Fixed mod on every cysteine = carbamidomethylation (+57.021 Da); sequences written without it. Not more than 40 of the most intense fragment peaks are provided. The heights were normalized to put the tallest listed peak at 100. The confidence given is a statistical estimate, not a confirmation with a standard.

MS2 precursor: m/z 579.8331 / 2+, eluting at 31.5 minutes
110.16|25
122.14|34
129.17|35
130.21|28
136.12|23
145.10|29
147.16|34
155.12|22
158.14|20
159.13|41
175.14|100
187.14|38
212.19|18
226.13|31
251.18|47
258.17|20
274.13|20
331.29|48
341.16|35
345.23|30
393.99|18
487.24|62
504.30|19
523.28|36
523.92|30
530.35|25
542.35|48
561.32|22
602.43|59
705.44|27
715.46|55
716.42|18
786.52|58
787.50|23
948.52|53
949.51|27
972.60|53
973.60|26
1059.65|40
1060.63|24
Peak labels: 175.14 y1; 602.43 y5; 715.46 y6; 786.52 y7; 393.99 y7²⁺; 972.60 y9; 1059.65 y10; 530.35 y10²⁺; 187.14 b2; 158.14 y1-NH3; 226.13 b3-H2O; 159.13 a2; 345.23 a4; 487.24 y4 or y9²⁺; 716.42 y6 M+1; 787.50 y7 M+1; 973.60 y9 M+1; 1060.63 y10 M+1
Match: VSGEAIDALKR
Probability correct: 0.99
Not ruled out: none close
Molecular formula: C49H87N15O17
Calculated mass: 1157.6404 Da
Precursor mass error: +9.7 ppm
Bonds covered: 6 of 10
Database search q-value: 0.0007
From protein: Calcium-binding protein, putative (Tb06.5F5.200, Q583R2)
Protein positions: 149-159
Species: Trypanosoma brucei
Observed mass: 1157.652 Da
Stretches of unproven order: G3-E4, D7-K10

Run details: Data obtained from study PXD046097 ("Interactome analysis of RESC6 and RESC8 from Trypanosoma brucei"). Organism: Trypanosoma brucei. Sample details: strain: procyclic form 29-13; material: mitochondrial extract; extract: streptavidin pulldown of biotinylated proteins; genotype: parental (no TurboID). Peptides were generated by digestion with trypsin. Acquisition: HCD on Orbitrap Fusion Lumos. MS2 resolution: low (0.5 m/z tolerance).